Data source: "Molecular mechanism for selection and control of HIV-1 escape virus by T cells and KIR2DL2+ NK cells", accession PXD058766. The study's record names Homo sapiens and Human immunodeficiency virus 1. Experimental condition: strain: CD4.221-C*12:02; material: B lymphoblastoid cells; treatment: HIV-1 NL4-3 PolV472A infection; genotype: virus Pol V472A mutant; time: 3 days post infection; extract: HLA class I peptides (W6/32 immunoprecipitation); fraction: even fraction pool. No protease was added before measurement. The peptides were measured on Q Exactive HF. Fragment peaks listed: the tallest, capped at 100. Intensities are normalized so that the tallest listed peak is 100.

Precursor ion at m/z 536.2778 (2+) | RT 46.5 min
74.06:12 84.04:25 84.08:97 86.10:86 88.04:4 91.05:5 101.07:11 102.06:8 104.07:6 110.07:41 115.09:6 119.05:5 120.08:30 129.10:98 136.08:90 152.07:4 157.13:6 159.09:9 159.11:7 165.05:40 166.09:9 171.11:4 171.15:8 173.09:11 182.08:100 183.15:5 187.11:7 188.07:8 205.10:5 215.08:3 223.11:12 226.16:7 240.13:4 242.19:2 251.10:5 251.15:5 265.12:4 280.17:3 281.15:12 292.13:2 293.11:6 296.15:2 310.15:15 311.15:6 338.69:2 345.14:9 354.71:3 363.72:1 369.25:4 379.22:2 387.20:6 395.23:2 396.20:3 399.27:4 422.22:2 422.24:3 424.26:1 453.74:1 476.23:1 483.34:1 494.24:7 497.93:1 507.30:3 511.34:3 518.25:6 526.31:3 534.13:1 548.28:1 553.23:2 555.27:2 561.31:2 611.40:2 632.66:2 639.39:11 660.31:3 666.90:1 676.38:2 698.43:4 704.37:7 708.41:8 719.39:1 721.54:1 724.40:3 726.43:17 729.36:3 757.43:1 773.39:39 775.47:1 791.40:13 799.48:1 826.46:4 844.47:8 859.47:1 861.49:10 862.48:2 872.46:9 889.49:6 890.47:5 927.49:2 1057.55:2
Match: TAHPSPLSVY
Posterior probability: 99%
PTMs: none
Formula: C49H74N12O15
Calculated mass: 1070.5397 Da
Mass error: +1.3 ppm
Explained intensity: 44%
Cleavages seen: 7 of 9
Protein's organism: Homo sapiens
Measured neutral mass: 1070.541 Da
Stretches of unproven order: T1-A2, P4-S5
Assigned peaks: {"182.08": "y1+", "281.15": "y2+", "173.09": "b2+", "310.15": "b3+", "494.24": "b5+", "296.15": "b6++", "704.37": "b7+", "791.40": "b8+", "890.47": "b9+", "476.23": "b5-H2O+", "773.39": "b8-H2O+", "387.20": "b8-H2O++", "872.46": "b9-H2O+", "74.06": "a1+", "676.38": "a7+", "862.48": "a9+", "159.11": "internal-SV-CO", "187.11": "internal-SV", "395.23": "internal-PSPL", "86.10": "immonium L/I", "110.07": "immonium H", "136.08": "immonium Y"}